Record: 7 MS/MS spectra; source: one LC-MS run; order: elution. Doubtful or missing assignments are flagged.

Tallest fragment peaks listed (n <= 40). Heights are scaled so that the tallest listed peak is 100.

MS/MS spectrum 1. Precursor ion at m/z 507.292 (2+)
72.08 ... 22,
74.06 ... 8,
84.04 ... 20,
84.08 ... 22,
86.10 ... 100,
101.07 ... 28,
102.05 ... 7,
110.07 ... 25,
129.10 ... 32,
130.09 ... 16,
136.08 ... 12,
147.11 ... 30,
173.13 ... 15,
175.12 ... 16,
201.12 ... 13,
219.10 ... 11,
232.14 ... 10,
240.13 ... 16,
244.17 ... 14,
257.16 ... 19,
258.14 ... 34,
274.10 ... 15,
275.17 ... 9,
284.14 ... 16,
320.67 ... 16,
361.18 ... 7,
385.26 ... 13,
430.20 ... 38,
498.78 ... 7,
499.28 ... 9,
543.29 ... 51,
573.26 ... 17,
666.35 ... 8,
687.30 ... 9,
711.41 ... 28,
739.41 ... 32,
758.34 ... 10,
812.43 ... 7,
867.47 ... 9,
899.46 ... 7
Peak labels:
147.11,y1
275.17,y2
430.20,b4
543.29,b5
320.67,b6++
739.41,b7
867.47,b8
129.10,y1-H2O
130.09,y1-NH3
257.16,y2-H2O
258.14,y2-NH3
711.41,a7
498.78,parent-NH3++
274.10,int(TGD)
72.08,imm V
74.06,imm T
84.04,imm Q-NH3
84.08,imm K-NH3
86.10,imm L/I
101.07,imm Q
ID: RTGDLPVQK - high, 99%
Chemical formula: C43H76N14O14
Intensity explained: 69%
Cleavages seen: 5 of 8
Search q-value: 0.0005
Order not fixed by the main ion series: R1-D4

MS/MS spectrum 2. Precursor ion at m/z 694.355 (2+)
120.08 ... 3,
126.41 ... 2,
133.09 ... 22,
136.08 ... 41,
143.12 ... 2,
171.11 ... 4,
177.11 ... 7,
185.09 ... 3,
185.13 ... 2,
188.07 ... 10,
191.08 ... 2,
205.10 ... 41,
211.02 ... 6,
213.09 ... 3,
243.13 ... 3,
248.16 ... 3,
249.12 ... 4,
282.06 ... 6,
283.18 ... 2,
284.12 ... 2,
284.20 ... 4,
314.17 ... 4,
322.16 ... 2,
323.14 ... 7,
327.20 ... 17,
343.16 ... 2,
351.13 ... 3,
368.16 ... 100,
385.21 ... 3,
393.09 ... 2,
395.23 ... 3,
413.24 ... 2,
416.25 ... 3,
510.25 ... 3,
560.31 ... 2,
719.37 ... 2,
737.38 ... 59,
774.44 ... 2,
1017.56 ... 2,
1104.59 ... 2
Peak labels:
248.16,y2
416.25,y4
560.31,y6
774.44,y8
1017.56,y11
1104.59,y12
213.09,b2
284.12,b3
185.09,a2
ID: DPASGSVTIGSPATK - fairly high, 90%
Chemical formula: C58H98N16O23
Intensity explained: 5%
Cleavages seen: 7 of 14
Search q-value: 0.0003
Order not fixed by the main ion series: D1-P2, G5-V7, T8-I9, G10-S11, P12-A13, T14-K15

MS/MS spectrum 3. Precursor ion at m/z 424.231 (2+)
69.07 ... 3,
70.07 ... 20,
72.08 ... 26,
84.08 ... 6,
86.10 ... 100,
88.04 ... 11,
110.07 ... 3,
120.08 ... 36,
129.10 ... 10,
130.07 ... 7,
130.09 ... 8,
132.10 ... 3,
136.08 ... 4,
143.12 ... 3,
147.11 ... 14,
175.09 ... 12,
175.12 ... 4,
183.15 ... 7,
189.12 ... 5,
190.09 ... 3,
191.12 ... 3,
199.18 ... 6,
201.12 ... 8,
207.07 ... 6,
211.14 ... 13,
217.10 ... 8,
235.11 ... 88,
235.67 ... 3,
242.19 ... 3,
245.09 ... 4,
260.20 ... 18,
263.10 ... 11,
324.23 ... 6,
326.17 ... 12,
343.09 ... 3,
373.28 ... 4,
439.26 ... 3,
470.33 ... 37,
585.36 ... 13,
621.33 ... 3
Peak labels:
147.11,y1
260.20,y2
373.28,y3
470.33,y4
235.67,y4++
585.36,y5
263.10,b2
129.10,y1-H2O
130.09,y1-NH3
242.19,y2-H2O
245.09,b2-H2O
88.04,a1
235.11,a2
183.15,int(PL-CO)
211.14,int(PL)
324.23,int(PLL)
326.17,int(DPL)
439.26,int(DPLL)
70.07,imm P
84.08,imm K-NH3
86.10,imm L/I
120.08,imm F
ID: DFDPLLK - high, 98%
Chemical formula: C40H62N8O12
Intensity explained: 80%
Cleavages seen: 5 of 6
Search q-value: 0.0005
Order not fixed by the main ion series: D1-F2

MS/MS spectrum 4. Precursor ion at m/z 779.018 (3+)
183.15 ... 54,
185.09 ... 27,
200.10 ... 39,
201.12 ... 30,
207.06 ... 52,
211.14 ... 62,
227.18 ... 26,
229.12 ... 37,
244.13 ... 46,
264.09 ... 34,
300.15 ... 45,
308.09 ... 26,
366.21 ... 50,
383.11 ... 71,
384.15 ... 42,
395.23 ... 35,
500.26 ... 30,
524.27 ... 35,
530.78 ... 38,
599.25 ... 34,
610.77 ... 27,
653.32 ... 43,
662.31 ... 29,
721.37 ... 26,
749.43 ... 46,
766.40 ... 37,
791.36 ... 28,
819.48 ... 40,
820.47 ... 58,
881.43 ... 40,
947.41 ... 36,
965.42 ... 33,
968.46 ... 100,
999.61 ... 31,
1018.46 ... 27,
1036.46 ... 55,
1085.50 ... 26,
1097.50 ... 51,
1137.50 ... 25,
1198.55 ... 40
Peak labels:
395.23,y3
524.27,y4
653.32,y5
766.40,y6
881.43,y7
968.46,y8
1097.50,y9
1198.55,y10
662.31,b6
791.36,b7
965.42,b9
1036.46,b10
1137.50,b11
947.41,b9-H2O
610.77,b12-H2O++
ID: KGDFVDESSATTESDIEETFK - low, 50% / KGDFVDESSATTESDLEETFK - low, 50%
The I/L forms fit the peaks equally well.

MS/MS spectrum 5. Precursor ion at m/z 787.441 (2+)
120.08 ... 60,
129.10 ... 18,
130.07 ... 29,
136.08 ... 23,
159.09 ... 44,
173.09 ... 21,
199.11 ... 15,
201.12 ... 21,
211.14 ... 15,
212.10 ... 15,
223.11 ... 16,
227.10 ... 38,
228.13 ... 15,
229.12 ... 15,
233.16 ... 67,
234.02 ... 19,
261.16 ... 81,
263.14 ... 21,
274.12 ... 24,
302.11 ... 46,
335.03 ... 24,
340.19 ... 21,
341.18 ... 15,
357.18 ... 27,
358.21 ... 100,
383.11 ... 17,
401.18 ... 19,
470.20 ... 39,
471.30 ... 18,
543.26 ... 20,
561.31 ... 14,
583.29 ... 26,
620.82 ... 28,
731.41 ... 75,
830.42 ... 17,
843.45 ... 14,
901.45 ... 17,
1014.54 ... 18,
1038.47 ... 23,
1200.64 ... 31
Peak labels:
358.21,y3
471.30,y4
731.41,y6
1200.64,y11
261.16,b2
129.10,y1-H2O
341.18,y3-NH3
233.16,a2
211.14,int(LP)
212.10,int(PN)
120.08,imm F
136.08,imm Y
ID: FLIGAQNVPYLPNK - fairly high, 90%
Chemical formula: C75H116N18O19
Intensity explained: 44%
Cleavages seen: 5 of 13
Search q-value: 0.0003
Order not fixed by the main ion series: F1-L2, G4-V8, P9-Y10, P12-K14

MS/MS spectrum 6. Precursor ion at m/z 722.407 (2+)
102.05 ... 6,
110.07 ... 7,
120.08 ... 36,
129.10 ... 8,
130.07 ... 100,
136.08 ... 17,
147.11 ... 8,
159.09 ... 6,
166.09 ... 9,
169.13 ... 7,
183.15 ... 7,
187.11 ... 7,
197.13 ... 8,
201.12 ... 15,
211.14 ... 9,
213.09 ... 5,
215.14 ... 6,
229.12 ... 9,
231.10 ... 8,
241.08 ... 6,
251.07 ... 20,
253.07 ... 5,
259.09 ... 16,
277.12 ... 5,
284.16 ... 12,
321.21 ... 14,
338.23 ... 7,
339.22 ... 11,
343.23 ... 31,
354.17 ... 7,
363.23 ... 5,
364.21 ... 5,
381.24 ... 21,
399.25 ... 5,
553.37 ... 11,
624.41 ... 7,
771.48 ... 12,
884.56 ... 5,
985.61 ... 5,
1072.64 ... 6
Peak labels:
147.11,y1
343.23,y3
553.37,y5
624.41,y6
771.48,y7
884.56,y8
985.61,y9
1072.64,y10
259.09,b2
129.10,y1-H2O
241.08,b2-H2O
354.17,b3-H2O
102.05,a1
231.10,a2
120.08,imm F
ID: EELSTLFAPIPVK - high, 99%
Chemical formula: C68H110N14O20
Intensity explained: 35%
Cleavages seen: 9 of 12
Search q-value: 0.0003
Order not fixed by the main ion series: P9-I10, P11-V12

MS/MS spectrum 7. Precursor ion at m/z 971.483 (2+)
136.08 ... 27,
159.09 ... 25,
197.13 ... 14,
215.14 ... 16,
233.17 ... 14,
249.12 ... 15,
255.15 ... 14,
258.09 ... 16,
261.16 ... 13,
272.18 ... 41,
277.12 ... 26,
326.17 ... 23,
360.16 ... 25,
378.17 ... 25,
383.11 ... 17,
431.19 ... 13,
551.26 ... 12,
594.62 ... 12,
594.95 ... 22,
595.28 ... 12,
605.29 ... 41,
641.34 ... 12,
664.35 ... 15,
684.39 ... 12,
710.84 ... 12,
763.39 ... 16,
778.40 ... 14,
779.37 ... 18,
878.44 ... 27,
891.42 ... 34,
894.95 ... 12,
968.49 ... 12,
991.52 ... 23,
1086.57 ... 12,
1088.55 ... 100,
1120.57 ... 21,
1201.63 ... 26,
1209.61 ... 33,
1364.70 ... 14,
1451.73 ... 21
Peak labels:
763.39,y7
1088.55,y10
1201.63,y11
1364.70,y12
1451.73,y13
277.12,b2
378.17,b3
360.16,b3-H2O
249.12,a2
326.17,int(LPD)
136.08,imm Y
ID: FETLSYLPDLTDSELAK - fairly high, 90%
Chemical formula: C88H136N18O31
Intensity explained: 37%
Cleavages seen: 7 of 16
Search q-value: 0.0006
Order not fixed by the main ion series: F1-E2, P8-L10, T11-K17

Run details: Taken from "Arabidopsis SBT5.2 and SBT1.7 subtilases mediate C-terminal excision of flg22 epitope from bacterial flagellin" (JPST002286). Apoplastic fluid or o-chlorophenol-extracted culture medium proteins (or gel pieces) reduced with TCEP, alkylated, Lys-C/trypsin digested, C18 desalted; flagellin digests extracted without trypsin. Nano-LC C18, Q Exactive DDA, HCD top10. Recorded for this sample: organism: Arabidopsis thaliana; strain: Columbia; material: leaf apoplastic fluid; genotype: wild type; extract: Lys-C/trypsin digest. The sample was digested using trypsin. Instrument and fragmentation method: Q Exactive, HCD.